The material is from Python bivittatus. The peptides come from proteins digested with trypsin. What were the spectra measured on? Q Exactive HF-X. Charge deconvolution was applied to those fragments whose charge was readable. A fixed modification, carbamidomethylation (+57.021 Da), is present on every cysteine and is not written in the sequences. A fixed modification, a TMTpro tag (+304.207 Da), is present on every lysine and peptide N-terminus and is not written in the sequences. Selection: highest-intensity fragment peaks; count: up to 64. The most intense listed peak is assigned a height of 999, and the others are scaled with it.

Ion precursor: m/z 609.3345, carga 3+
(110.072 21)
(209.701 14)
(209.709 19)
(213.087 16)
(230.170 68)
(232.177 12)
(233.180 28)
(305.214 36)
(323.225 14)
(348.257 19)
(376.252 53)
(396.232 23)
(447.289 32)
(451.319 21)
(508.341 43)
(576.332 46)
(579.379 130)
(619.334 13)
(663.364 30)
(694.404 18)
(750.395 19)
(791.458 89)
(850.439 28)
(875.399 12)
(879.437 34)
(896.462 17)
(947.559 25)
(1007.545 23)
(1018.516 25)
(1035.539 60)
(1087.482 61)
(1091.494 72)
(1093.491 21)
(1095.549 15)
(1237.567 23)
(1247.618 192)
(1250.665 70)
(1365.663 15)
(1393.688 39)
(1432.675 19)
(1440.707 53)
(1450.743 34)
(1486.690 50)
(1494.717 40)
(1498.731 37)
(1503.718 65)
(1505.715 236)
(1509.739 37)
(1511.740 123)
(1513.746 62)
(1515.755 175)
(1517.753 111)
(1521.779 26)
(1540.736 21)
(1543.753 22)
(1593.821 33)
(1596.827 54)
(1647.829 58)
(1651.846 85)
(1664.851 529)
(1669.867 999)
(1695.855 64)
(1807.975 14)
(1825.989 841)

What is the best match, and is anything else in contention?
AAESSERPDAGK 0.99

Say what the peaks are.
| m/z | ion |
|---|---|
| 1825.99 | precursor+ |
| 1247.62 | b9+ |
| 579.38 | y3+ |
| 791.46 | y5+ |
| 1250.67 | y9+ |
| 1035.54 | b7+ |
| 376.25 | b1+ |
| 576.33 | b3+ |
| 508.34 | y2+ |
| 305.21 | intact tag |
| 879.44 | b6+ |
| 1450.74 | y11+ |
| 447.29 | b2+ |
| 663.36 | b4+ |
| 1018.52 | b7-NH3+ |
| 947.56 | y6+ |
| 396.23 | y5++ |
| 1007.55 | a7+ |
| 451.32 | y1+ |
| 348.26 | a1+ |
| 750.40 | b5+ |
| 694.40 | y4+ |

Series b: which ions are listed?
b1, b2, b3, b4, b5, b6, b7 and b9.

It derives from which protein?
Cardiolipin synthase (CMP-forming) (CRLS1, A0A9F2KUS2), residues 118 to 129.